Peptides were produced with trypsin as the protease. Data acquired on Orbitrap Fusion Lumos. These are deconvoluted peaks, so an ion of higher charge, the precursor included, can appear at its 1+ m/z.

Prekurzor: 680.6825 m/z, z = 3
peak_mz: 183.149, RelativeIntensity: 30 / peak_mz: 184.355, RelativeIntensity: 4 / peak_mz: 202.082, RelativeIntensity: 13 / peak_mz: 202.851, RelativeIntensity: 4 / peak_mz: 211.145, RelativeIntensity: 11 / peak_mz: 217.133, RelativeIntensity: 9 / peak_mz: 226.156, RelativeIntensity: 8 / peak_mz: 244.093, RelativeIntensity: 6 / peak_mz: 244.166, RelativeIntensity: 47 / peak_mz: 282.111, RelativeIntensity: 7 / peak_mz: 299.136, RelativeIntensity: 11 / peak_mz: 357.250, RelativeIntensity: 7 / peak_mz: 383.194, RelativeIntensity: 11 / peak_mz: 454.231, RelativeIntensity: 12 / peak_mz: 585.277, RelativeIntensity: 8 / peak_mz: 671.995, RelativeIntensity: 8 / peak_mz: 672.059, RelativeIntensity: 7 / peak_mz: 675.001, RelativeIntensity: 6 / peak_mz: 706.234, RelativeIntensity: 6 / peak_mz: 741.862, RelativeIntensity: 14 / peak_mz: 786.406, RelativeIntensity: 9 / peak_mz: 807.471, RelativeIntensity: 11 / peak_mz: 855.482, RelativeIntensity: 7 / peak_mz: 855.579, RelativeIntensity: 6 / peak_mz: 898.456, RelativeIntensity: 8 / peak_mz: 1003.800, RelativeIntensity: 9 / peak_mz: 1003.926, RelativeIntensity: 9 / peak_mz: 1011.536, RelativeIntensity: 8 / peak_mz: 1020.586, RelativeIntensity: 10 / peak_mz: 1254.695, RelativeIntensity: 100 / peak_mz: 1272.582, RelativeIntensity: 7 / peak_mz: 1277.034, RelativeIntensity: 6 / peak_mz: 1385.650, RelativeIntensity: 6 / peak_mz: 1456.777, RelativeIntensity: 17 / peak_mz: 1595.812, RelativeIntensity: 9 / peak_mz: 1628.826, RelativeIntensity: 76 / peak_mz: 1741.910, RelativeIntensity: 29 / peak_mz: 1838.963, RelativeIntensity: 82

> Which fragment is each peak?
internal PL-CO: 183.15
b2: 202.08
internal PL: 211.15
y2-H2O: 226.16
internal GDA: 244.09
y2: 244.17
b3-NH3: 282.11
b3: 299.14
y3: 357.25
internal PLGD: 383.19
internal PLGDA: 454.23
y14 2+: 786.41
y7: 807.47
y9: 1020.59
y11: 1254.70
y13: 1456.78
y15: 1628.83
y16: 1741.91
y17: 1838.96

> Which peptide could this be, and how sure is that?
NSPLGDAMPHNVHLAELPK
ID confidence: 99%
Other contenders: -

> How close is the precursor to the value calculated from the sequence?
Using the theoretical m/z of 680.6826, one obtains an error of -0.1 ppm.